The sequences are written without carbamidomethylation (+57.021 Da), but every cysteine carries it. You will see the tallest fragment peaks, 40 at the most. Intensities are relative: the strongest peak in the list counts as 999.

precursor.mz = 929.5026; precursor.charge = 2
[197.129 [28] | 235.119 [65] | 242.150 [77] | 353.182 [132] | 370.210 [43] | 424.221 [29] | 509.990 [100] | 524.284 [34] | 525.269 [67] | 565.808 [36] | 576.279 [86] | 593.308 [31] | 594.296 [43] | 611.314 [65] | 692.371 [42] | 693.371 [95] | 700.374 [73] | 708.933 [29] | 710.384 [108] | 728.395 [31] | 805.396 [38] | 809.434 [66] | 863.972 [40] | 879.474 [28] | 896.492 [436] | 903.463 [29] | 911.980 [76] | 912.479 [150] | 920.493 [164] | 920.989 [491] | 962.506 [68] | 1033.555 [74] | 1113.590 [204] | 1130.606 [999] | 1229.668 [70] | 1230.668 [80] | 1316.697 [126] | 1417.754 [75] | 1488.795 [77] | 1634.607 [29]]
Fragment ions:
ion	m/z
int(VP)	197.129
int(PH)	235.119
b2	242.150
b3-NH3	353.182
b3	370.210
b4-NH3	424.221
b5-H2O	524.284
b5-NH3	525.269
y10(2+)	565.808
b6-H2O	611.314
b13-H2O(2+)	692.371
y6	700.374
b7-H2O	710.384
b7	728.395
y8-NH3	879.474
y8	896.492
precursor-H2O(2+)	920.493
precursor-NH3(2+)	920.989
b9	962.506
y9	1033.555
y10-NH3	1113.590
y10	1130.606
y11	1229.668
y11 M+1	1230.668
y12	1316.697
y13	1417.754
y14	1488.795
First choice: QLQATSVPHPVSRPLNN, probability 0.99
Mods: none | Chemical formula: C80H132N26O25 | Monoisotopic mass: 1856.9857 Da | Precursor mass error: +2.7 ppm | Intensity explained: 82% | Cleavages seen: 9 of 16 | Source protein: Aurora kinase A (AURKA, O14965) | Protein positions: 78-94 | Organism: Homo sapiens | Observed mass: 1856.991 Da

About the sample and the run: The sample was prepared from Homo sapiens. The spectra were recorded with HCD fragmentation.